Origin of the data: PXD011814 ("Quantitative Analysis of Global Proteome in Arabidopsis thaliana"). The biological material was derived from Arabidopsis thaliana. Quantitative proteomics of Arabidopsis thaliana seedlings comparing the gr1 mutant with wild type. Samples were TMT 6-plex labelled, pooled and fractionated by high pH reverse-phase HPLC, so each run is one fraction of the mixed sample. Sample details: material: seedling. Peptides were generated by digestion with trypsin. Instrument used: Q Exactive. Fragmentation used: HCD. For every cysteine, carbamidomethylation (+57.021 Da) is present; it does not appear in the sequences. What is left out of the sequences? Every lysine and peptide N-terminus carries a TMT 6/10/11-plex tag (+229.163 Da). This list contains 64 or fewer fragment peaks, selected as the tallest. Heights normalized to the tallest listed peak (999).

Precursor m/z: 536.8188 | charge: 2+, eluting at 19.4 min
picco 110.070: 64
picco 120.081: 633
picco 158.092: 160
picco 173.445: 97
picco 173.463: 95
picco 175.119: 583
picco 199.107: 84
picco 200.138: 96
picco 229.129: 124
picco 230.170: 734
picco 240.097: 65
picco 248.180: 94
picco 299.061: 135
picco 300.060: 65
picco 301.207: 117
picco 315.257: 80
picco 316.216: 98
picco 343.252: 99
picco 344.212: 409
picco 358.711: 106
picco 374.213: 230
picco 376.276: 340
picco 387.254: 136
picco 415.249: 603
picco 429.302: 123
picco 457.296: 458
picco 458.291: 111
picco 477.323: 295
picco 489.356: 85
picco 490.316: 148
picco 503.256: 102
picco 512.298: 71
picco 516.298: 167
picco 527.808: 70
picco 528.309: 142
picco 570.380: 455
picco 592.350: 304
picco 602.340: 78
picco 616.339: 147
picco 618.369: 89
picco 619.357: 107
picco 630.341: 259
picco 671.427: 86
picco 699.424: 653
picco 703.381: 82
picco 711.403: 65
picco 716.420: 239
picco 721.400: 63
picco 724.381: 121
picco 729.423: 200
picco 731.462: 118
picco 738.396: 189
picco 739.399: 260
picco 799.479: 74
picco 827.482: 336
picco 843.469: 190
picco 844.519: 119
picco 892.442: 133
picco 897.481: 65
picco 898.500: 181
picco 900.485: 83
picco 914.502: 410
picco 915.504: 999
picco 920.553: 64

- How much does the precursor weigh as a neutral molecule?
  Mass (neutral) 1071.623 Da, computed as (m/z − 1.00728) × 2.

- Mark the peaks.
  230.170  whole tag
699.424  b4
175.119  y1
457.296  b2
570.380  b3
344.212  b1
827.482  b5
374.213  y3
729.423  y6
158.092  y1-NH3
616.339  y5
528.309  precursor-NH3^2
229.129  y2-NH3
429.302  a2
503.256  y4
316.216  a1
671.427  a4
527.808  precursor-H2O^2

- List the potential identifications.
  NLLEQAR
Match confidence: very strong, 99%